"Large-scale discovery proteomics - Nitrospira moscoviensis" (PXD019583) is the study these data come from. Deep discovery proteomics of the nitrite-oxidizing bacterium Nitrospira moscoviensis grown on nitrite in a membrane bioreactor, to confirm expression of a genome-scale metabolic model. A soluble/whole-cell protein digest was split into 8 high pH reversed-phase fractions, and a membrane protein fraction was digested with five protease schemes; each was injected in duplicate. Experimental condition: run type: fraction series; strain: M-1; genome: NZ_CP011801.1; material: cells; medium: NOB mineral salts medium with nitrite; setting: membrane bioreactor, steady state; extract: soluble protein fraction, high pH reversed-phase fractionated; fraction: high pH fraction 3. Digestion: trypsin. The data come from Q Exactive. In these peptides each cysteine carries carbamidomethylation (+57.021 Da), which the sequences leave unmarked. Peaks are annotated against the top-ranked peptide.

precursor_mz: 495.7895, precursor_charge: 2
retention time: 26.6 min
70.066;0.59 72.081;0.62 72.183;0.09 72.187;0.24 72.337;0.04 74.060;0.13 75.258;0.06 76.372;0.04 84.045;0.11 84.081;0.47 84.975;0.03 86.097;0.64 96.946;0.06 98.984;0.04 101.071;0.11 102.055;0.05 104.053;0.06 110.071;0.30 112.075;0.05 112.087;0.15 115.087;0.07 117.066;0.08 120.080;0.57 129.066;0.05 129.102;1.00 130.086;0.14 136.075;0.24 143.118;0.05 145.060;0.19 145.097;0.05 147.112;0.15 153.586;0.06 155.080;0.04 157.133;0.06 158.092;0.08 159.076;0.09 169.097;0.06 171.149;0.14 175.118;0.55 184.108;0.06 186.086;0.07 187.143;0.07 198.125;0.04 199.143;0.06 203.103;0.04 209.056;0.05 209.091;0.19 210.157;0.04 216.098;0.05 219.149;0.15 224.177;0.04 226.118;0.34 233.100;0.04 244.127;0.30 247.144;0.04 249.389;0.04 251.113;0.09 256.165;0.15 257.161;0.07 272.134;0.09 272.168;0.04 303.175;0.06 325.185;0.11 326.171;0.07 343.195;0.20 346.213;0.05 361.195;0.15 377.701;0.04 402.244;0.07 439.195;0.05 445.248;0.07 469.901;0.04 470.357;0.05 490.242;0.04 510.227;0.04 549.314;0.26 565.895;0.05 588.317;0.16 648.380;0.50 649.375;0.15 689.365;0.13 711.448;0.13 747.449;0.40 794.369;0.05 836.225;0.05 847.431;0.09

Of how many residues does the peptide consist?
A total of 8 residues.

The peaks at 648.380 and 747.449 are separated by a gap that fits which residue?
The gap comes to 99.069. The residue that fits is valine (V), residue mass 99.068.

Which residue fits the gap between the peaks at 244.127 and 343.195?
The peaks are 99.068 apart, matching valine (V) with residue mass 99.068.

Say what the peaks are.
175.118,y1
402.244,y3
549.314,y4
648.380,y5
747.449,y6
244.127,b2
343.195,b3
158.092,y1-NH3
272.134,y2-NH3
226.118,b2-H2O
325.185,b3-H2O
326.171,b3-NH3
346.213,int(VVF)
72.081,imm. V
84.081,imm. K-NH3
86.097,imm. L/I
112.087,imm. R-NH3
120.080,imm. F

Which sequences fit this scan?
DKVVFINR
Match confidence: 99%

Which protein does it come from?
Small ribosomal subunit protein uS5 (rpsE, A0A0K2G9K2), residues 12 to 19.